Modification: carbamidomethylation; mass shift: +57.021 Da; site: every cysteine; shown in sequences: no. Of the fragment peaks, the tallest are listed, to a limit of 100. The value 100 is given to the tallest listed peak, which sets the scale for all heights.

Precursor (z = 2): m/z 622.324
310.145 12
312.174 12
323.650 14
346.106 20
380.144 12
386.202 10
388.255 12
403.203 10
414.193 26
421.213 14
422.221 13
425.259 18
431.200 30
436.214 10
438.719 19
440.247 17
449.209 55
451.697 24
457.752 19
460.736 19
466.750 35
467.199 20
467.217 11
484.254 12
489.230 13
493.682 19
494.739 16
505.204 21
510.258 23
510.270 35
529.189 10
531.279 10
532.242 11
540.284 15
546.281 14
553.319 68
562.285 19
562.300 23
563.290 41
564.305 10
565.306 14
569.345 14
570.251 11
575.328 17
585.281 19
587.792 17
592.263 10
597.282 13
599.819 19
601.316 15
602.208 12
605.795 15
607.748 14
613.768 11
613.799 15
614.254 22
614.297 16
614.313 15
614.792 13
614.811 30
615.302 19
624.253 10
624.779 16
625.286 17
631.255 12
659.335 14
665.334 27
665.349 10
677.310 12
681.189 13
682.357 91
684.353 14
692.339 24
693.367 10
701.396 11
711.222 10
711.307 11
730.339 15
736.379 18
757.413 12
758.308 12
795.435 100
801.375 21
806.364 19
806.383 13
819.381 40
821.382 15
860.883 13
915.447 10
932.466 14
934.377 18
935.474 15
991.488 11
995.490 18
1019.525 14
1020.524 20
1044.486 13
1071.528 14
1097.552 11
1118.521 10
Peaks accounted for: 312.174 y2, 425.259 y3, 553.319 y4, 682.357 y5, 795.435 y6, 1019.525 y8, 510.270 y8^2, 449.209 b4, 562.300 b5, 819.381 b7, 932.466 b8, 466.750 b8^2, 665.334 y5-NH3, 457.752 y7-H2O^2, 431.200 b4-H2O, 801.375 b7-H2O, 915.447 b8-NH3, 421.213 a4
Rank 1: (pyro)-QISHLEQLHR
ID confidence: 99%
Runners-up: none
Modified residues: cyclisation to pyroglutamate on the N-terminus; Formula: C54H86N18O16; Intensity explained: 33%; Cleavages seen: 6 of 9; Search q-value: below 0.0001; Neutral mass: 1242.633 Da

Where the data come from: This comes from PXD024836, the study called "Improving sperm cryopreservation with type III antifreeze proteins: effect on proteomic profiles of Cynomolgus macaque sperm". Sample details: organism: Macaca fascicularis; material: sperm. The proteins had been digested by trypsin. Source instrument: timsTOF Pro.